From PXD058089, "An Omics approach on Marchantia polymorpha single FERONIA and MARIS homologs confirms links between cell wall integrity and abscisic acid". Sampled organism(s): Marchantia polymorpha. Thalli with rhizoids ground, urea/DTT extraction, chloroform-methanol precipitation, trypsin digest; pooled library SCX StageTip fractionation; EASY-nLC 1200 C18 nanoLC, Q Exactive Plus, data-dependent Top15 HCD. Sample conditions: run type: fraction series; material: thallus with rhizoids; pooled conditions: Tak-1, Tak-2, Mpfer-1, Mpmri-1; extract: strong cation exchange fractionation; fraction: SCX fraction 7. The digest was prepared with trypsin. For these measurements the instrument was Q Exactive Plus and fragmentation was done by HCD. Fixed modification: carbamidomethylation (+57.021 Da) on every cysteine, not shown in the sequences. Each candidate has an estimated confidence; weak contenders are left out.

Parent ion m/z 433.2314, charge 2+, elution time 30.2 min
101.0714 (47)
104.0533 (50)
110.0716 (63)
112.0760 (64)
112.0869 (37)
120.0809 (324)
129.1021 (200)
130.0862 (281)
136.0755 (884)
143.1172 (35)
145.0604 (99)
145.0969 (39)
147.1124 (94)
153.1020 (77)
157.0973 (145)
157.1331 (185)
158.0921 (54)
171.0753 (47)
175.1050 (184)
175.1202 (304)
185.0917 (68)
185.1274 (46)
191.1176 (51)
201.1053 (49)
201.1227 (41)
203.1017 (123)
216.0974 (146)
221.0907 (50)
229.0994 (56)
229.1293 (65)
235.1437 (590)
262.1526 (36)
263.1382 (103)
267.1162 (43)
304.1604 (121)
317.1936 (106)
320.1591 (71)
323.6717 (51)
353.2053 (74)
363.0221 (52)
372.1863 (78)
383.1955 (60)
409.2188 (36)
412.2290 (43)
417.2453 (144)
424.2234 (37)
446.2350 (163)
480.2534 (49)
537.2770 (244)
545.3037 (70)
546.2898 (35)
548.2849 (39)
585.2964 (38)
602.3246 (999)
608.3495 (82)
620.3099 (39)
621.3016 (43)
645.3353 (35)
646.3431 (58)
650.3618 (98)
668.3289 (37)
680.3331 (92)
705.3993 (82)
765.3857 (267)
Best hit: SGALGAYAR
Match probability: 95%
Mods: none
Formula: C37H60N12O12
Calculated mass: 864.4454 Da
Explained intensity: 26%
Cleavages seen: 6 of 8
Order not shown by the fragments: S1-G2, Y7-A8
What each peak is:
101.0714 (47) ?
104.0533 (50) ?
110.0716 (63) ?
112.0760 (64) ?
112.0869 (37) imm. R-NH3
120.0809 (324) ?
129.1021 (200) ?
130.0862 (281) ?
136.0755 (884) imm. Y
143.1172 (35) ?
145.0604 (99) b2
145.0969 (39) ?
147.1124 (94) ?
153.1020 (77) ?
157.0973 (145) ?
157.1331 (185) ?
158.0921 (54) y1-NH3
171.0753 (47) ?
175.1050 (184) ?
175.1202 (304) y1
185.0917 (68) ?
185.1274 (46) ?
191.1176 (51) ?
201.1053 (49) ?
201.1227 (41) ?
203.1017 (123) ?
216.0974 (146) b3
221.0907 (50) ?
229.0994 (56) ?
229.1293 (65) y2-NH3
235.1437 (590) ?
262.1526 (36) ?
263.1382 (103) ?
267.1162 (43) ?
304.1604 (121) ?
317.1936 (106) ?
320.1591 (71) ?
323.6717 (51) ?
353.2053 (74) ?
363.0221 (52) ?
372.1863 (78) ?
383.1955 (60) ?
409.2188 (36) y3
412.2290 (43) ?
417.2453 (144) ?
424.2234 (37) p-H2O++
446.2350 (163) ?
480.2534 (49) y4
537.2770 (244) y5
545.3037 (70) ?
546.2898 (35) ?
548.2849 (39) ?
585.2964 (38) ?
602.3246 (999) ?
608.3495 (82) ?
620.3099 (39) ?
621.3016 (43) ?
645.3353 (35) ?
646.3431 (58) ?
650.3618 (98) y6
668.3289 (37) ?
680.3331 (92) ?
705.3993 (82) ?
765.3857 (267) ?
Probable co-eluting peptide: VYGVEAAR (2+, m/z 432.73): b2 263.1382, y3 317.1936, b3 320.1591, y4 446.2350, y5 545.3037, y6 602.3246, y7 765.3857